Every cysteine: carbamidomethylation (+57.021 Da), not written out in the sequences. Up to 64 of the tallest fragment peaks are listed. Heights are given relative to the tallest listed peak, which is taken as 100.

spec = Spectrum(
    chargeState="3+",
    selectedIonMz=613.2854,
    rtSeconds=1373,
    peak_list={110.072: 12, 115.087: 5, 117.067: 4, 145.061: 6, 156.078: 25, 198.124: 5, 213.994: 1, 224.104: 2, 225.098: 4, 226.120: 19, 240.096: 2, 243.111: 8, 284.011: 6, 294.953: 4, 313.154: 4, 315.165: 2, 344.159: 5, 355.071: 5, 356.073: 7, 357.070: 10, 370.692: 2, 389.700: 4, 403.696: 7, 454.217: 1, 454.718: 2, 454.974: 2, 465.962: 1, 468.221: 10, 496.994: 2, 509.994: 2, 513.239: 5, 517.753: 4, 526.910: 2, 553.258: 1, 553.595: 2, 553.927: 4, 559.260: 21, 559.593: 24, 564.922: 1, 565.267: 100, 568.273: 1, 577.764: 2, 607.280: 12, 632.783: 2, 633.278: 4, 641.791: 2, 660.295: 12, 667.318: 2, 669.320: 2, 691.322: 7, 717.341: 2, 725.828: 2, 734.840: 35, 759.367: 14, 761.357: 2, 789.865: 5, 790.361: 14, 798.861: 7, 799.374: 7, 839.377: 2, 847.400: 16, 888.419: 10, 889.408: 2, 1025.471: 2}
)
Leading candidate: GSPQSVQEHEVTSQTSH
Estimated confidence: 99%
Modified residues: none | Calculated mass: 1836.8238 Da | Matched intensity: 68% | Protein match: TNF receptor-associated factor 1 (TRAF1, Q13077) | Protein positions: 99-115 | Organism: Homo sapiens | Neutral mass: 1836.834 Da | Order not shown by the fragments: G1-S2, P3-Q4, T12-Q14
Peak identities: 156.078 = y(1) | 243.111 = y(2) | 344.159 = y(3) | 660.295 = y(6) | 759.367 = y(7) | 888.419 = y(8) | 1025.471 = y(9) | 513.239 = y(9) 2+ | 577.764 = y(10) 2+ | 641.791 = y(11) 2+ | 691.322 = y(12) 2+ | 734.840 = y(13) 2+ | 847.400 = y(15) 2+ | 565.267 = y(15) 3+ | 145.061 = b(2) | 225.098 = y(2)-H2O | 632.783 = y(11)-H2O 2+ | 633.278 = y(11)-NH3 2+ | 725.828 = y(13)-H2O 2+ | 790.361 = y(14)-NH3 2+ | 224.104 = b(3)-H2O | 789.865 = b(15)-NH3 2+ | 117.067 = a(2) | 607.280 = precursor-H2O 3+ | 198.124 = int(PQ-CO) | 226.120 = int(PQ) | 313.154 = int(SPQ) | 315.165 = int(QSV) | 669.320 = int(PQSVQE) | 110.072 = imm H

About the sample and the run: Biological source: Homo sapiens. Fragmented using HCD.